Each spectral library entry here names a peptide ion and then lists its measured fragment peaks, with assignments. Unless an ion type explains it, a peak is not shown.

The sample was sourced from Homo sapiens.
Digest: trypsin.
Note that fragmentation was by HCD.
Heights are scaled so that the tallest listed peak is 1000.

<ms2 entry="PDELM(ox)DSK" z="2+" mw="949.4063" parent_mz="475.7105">
<x>70.066 84.045 84.082 86.097 88.040 102.056 129.103 130.087 147.113 185.093 195.077 213.087 216.136 217.083 234.146 245.078 342.130 349.172 358.162 455.216 496.209 545.296 609.291 738.344 789.364 853.361</x>
<ab>1000 110 148 407 38 151 226 106 149 165 47 183 57 109 340 67 110 64 41 43 34 49 47 52 96 112</ab>
<label>"immonium P" "immonium E-H2O" "immonium K-NH3" "immonium L/I" "immonium D" "immonium E" "y1-H2O" "y1-NH3" "y1" "a2" "b2-H2O" "b2" "y2-H2O" "int DE-CO" "y2" "int DE" "b3" "y3" "int DEL" "b4" "y4" "y5-CH4SO" "y5" "y6" "y7-CH4SO" "y7"</label>
</ms2>
Conf.: 0.99

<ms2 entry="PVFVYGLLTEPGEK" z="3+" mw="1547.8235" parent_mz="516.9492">
<x>120.081 129.103 130.087 136.076 147.113 155.082 169.134 187.144 197.129 215.140 219.149 231.098 247.144 258.145 284.125 333.177 344.198 412.220 415.272 430.231 443.267 541.267 559.272 635.356 660.321 663.351 748.437 755.398 773.405 776.437</x>
<ab>310 202 121 256 206 61 223 67 215 53 87 45 59 50 156 74 199 58 56 1000 132 114 97 85 447 235 289 53 202 74</ab>
<label>"immonium F" "y1-H2O" "y1-NH3" "immonium Y" "y1" "int PG" "a2" "int LT-CO" "b2" "int LT" "int VF-CO" "int TE" "int VF" "y2-H2O" "int EPG" "y3" "b3" "y4-H2O" "a4" "y4" "b4" "y5-H2O" "y5" "a6" "y6" "b6" "a7" "y7-H2O" "y7" "b7"</label>
</ms2>
Conf.: 0.99

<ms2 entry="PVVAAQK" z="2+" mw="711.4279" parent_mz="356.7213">
<x>70.066 72.082 84.045 84.082 101.072 115.087 129.103 130.087 143.082 147.113 169.134 171.113 197.129 200.104 242.150 257.162 258.145 270.182 271.140 275.172 296.198 346.209 367.234 370.208 417.247 499.290 516.315 615.383</x>
<ab>1000 173 131 205 111 26 262 114 21 174 771 69 326 56 100 53 92 25 38 70 56 116 49 46 143 21 308 118</ab>
<label>"immonium P" "immonium V" "immonium Q-NH3" "immonium K-NH3" "immonium Q" "int AA-CO" "y1-H2O" "y1-NH3" "int AA" "y1" "a2" "int VA" "b2" "int AQ" "int VAA" "y2-H2O" "y2-NH3" "int VVA" "int AAQ" "y2" "b3" "y3" "b4" "int VAAQ" "y4" "y5-NH3" "y5" "y6"</label>
</ms2>
Conf.: 0.99

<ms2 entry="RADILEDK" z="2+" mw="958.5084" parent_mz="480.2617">
<x>84.045 84.082 86.097 88.040 101.108 102.056 112.087 129.103 130.087 147.113 244.130 245.112 262.141 343.173 373.172 391.183 456.257 471.258 471.751 541.349 569.342 617.353 670.390 681.358 698.384 796.386 813.413</x>
<ab>204 986 889 216 76 382 118 1000 667 970 171 104 923 499 192 85 470 111 110 110 437 82 268 59 629 61 457</ab>
<label>"immonium E-H2O" "immonium K-NH3" "immonium L/I" "immonium D" "immonium K" "immonium E" "immonium R-NH3" "y1-H2O" "y1-NH3" "y1" "y2-H2O" "y2-NH3" "y2" "b3" "y3-H2O" "y3" "b4" "p-H2O^2" "p-NH3^2" "a5" "b5" "y5" "a6" "b6-NH3" "b6" "b7-NH3" "b7"</label>
</ms2>
Conf.: 0.99

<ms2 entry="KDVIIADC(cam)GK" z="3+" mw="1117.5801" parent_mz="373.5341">
<x>84.082 86.097 88.040 114.056 129.103 130.087 133.044 147.113 204.135 226.119 244.130 343.200 364.165 428.291 456.283 479.191 550.230</x>
<ab>455 1000 42 30 205 93 29 177 50 43 78 51 160 35 124 73 136</ab>
<label>"immonium K-NH3" "immonium L/I" "immonium D" "b2-NH3^2" "y1-H2O" "y1-NH3" "immonium C(cam)" "y1" "y2" "b2-H2O" "b2" "b3" "y3" "a4" "b4" "y4" "y5"</label>
</ms2>
Conf.: 0.99

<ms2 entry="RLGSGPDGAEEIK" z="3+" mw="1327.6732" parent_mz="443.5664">
<x>102.056 129.103 130.087 147.113 258.146 260.197 270.109 330.129 396.237 414.248 429.714 453.260 471.269 518.284 550.304 646.342 761.366</x>
<ab>240 991 336 531 109 212 107 135 93 146 93 103 1000 128 94 229 207</ab>
<label>"immonium E" "y1-H2O" "y1-NH3" "y1" "int LGS" "y2" "int GPD" "int AEE" "b4-H2O" "b4" "y8^2" "b5-H2O" "b5" "y4" "b6-H2O" "y6" "y7"</label>
</ms2>
Conf.: 0.99